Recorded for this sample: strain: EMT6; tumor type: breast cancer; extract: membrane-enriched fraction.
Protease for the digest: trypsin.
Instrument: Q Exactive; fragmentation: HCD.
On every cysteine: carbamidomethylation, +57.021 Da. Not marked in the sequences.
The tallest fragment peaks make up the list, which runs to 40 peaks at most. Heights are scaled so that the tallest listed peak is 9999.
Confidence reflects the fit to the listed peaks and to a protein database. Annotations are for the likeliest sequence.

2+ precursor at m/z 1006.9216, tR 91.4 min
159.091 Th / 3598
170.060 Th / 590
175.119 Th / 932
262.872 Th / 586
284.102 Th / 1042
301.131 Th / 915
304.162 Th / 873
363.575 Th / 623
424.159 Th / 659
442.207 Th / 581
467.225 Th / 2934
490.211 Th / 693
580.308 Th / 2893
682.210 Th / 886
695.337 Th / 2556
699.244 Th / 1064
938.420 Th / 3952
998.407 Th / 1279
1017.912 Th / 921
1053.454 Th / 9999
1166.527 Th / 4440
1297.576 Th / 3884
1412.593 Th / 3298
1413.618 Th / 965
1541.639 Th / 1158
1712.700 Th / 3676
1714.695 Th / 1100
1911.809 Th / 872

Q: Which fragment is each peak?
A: 159.09 is imm. W, 175.12 is y1, 284.10 is b2-NH3, 301.13 is b2, 304.16 is y2, 467.23 is y3, 580.31 is y4, 695.34 is y5, 699.24 is b6-NH3, 938.42 is y7, 998.41 is precursor-NH3++, 1053.45 is y8, 1166.53 is y9, 1297.58 is y10, 1412.59 is y11, 1541.64 is y12, 1712.70 is y14

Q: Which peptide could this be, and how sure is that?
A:
1) WNGNEDMIDQDDLYER (prob. 0.99)

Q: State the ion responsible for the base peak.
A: The ion y8 gives the peak at m/z 1053.454; it corresponds to the last 8 residues (DQDDLYER), charge 1+.

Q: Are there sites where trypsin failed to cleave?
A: None present.